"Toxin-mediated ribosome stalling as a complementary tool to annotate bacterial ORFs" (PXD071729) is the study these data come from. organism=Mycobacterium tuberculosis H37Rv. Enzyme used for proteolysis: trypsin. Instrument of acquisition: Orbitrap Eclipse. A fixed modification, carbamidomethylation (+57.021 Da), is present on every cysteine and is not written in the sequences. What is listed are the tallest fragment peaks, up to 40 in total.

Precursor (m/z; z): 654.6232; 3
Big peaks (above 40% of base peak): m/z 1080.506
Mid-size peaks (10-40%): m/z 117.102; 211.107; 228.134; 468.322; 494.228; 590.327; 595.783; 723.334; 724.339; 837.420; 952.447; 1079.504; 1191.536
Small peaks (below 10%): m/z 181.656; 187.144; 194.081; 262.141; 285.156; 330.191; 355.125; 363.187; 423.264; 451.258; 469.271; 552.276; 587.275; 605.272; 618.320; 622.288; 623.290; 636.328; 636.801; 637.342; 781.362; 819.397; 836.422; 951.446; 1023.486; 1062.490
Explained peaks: 552.276 y(11)²⁺, 781.362 y(15)²⁺
Matches:
1. GGGGGDDDDIAGSTAAGQERR, probability 0.60
2. something unlisted, probability 0.40
Further peaks fit a co-eluting peptide: VQGADLTQMTDK, 2+, precursor 653.82. Ions: 228.134 b(2), 262.141 y(2), 285.156 b(3), 363.187 y(3), 494.228 y(4), 622.288 y(5), 723.334 y(6), 836.422 y(7), 951.446 y(8), 1079.504 y(10)